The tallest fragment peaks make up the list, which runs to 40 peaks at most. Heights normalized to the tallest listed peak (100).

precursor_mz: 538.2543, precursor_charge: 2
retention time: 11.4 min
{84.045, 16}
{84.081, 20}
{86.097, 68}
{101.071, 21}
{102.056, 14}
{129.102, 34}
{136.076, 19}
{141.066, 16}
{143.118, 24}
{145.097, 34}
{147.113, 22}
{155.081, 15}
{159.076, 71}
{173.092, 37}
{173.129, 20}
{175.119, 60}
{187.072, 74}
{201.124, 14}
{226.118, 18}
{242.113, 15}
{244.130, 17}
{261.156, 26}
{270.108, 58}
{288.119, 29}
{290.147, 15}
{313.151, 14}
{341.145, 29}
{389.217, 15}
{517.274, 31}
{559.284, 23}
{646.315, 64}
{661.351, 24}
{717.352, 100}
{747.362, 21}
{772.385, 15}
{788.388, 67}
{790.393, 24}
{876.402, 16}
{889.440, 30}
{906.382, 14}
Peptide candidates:
1) DATAAEQVDR (0.99)
Elemental formula: C42H70N14O19
Precursor error: -0.1 ppm
Explained intensity: 66%
Backbone bonds with an ion: 8 of 9
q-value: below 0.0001
Organism: Myxococcus xanthus
Measured neutral mass: 1074.494 Da
Labelled peaks: 717.352 y6, 187.072 b2, 159.076 a2, 788.388 y7, 646.315 y5, 175.119 y1, 270.108 b3-H2O, 173.092 int AT, 145.097 int AT-CO, 517.274 y4, 889.440 y8, 341.145 b4-H2O, 288.119 b3, 101.071 imm. Q, 226.118 int ATA-H2O, 244.130 int ATA, 84.045 imm. E-H2O, 290.147 y2, 155.081 int AT-H2O, 389.217 y3, 102.056 imm. E

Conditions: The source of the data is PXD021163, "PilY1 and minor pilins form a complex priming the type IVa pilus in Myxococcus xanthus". The sample derives from Myxococcus xanthus DK 1622. Recorded for this sample: strain: DK1622 derivative. The digestion used trypsin. Acquisition instrument: Q Exactive.